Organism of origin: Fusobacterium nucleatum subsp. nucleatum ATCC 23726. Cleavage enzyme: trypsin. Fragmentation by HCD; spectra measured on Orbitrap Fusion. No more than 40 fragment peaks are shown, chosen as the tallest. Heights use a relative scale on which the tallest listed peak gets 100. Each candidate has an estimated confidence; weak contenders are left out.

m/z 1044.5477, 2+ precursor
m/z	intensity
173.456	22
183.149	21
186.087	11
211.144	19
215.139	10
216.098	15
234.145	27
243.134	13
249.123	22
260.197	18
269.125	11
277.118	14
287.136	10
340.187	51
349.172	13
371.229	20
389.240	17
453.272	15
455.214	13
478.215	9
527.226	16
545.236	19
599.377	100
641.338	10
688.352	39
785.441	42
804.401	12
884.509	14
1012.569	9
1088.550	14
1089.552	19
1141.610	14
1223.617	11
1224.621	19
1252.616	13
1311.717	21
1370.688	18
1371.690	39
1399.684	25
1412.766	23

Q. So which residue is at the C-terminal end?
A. K, lysine.

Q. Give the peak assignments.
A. 260.197 is y2 +IK, 389.240 is y3 +E, 599.377 is y5 +PI, 785.441 is y7 +GE, 884.509 is y8 +V, 1012.569 is y9 +Q, 1141.610 is y10 +E, 1311.717 is y12 +GL, 1412.766 is y13 +T, 277.118 is b2 +EF, 371.229 is y3-H2O, 545.236 is b5-H2O, 249.123 is a2, 183.149 is int. PI-CO, 186.087 is int. AN, 211.144 is int. PI, 215.139 is int. TL, 216.098 is int. NT, 243.134 is int. LE, 269.125 is int. ANT-H2O, 287.136 is int. ANT, 340.187 is int. EPI, 453.272 is int. PIEI

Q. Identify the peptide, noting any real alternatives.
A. EFANTLTGLEQVGEPIEIK, 99%
Further peaks fit a co-eluting peptide: RDGGAIAYLGNYFPLEDSK [z=2] - 234.145 is y2, 349.172 is y3, 478.215 is y4, 641.338 is b7, 688.352 is y6, 804.401 is b8, 1088.550 is b11